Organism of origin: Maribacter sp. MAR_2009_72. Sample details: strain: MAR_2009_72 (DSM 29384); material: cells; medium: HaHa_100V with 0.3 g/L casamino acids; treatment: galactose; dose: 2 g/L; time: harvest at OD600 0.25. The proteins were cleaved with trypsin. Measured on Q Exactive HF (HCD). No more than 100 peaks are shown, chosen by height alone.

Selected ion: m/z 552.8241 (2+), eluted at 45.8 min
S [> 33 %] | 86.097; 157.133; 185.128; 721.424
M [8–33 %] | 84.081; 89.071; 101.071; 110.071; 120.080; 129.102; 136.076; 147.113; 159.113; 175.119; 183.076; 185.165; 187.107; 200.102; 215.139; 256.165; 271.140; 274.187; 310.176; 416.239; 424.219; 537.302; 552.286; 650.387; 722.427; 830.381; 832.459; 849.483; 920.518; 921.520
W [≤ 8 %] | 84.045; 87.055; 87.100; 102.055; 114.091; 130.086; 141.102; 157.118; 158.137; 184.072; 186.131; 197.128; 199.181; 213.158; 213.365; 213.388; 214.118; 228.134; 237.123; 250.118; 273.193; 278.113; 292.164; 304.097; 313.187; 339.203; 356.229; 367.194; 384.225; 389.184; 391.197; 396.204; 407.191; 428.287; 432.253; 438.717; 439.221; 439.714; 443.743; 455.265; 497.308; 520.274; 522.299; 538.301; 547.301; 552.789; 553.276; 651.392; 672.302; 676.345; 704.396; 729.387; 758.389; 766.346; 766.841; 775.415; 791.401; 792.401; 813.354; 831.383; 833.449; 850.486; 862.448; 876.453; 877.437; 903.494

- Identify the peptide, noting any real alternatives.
  AIAQAILNYK
Estimated confidence: confident, 99%

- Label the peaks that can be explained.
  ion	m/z
Imm-Q-NH3	84.045
Imm-K-NH3	84.081
Imm-L/I	86.097
Imm-N	87.055
Imm-L/I iso1	87.100
Imm-Q	101.071
y1-H2O+	129.102
y1-NH3+	130.086
Imm-Y	136.076
y1+	147.113
a2+	157.133
a2+ iso1	158.137
b2+	185.128
b2+ iso1	186.131
int. AQ	200.102
int. LN	228.134
int. NY-CO	250.118
b3+	256.165
int. AQA	271.140
int. NY	278.113
y2-H2O+	292.164
y2+	310.176
int. IAQ	313.187
a4+	356.229
b4-NH3+	367.194
b4+	384.225
int. LNY	391.197
y3-NH3+	407.191
y3+	424.219
b5+	455.265
y4-NH3+	520.274
y4+	537.302
y4+ iso1	538.301
y5+	650.387
y5+ iso1	651.392
y6-NH3+	704.396
y6+	721.424
y6+ iso1	722.427
y7-NH3+	832.459
y7+	849.483
y7+ iso1	850.486
y8-NH3+	903.494
y8+	920.518
y8+ iso1	921.520

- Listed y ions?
  y1, y2, y3, y4, y5, y6, y7 and y8.

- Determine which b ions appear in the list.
  b2, b3, b4 and b5.

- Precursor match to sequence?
  The calculated value is m/z 552.8242, and the resulting error is -0.2 ppm.

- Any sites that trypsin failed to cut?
  None were missed.